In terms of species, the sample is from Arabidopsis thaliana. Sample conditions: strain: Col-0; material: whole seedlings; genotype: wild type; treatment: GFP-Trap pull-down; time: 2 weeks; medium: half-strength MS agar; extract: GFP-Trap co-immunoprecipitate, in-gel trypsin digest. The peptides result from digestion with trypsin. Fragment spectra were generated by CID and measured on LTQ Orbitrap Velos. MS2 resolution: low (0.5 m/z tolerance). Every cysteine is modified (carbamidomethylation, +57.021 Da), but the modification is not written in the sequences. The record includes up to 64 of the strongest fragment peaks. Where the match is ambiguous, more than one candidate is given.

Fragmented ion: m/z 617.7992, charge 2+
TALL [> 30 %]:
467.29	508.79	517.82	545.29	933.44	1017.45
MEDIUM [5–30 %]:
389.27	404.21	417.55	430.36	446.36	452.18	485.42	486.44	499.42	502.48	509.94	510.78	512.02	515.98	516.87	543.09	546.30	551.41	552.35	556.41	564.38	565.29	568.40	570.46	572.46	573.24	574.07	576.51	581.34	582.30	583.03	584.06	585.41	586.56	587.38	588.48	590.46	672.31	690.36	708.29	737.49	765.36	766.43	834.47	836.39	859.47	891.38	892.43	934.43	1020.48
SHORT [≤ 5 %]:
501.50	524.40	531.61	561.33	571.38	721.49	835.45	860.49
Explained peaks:
* 452.18 = b5-H2O
* 467.29 = y8++
* 508.79 = y9-H2O++
* 517.82 = y9++
* 545.29 = y4
* 546.30 = y4 iso1
* 582.30 = y10++
* 672.31 = b7-H2O
* 690.36 = b7
* 708.29 = y5
* 765.36 = y6
* 766.43 = y6 iso1
* 836.39 = y7
* 933.44 = y8
* 934.43 = y8 iso1
* 1017.45 = y9-NH3
Peptide candidates:
#1 AETPAGYPCIR, probability 0.99
Theoretical neutral mass: 1233.5812 Da
Mass error: +2.1 ppm
Explained intensity: 58%
Backbone bonds with an ion: 7 of 10
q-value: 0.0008
Measured neutral mass: 1233.584 Da
Residues whose order the peaks leave open: P8-R11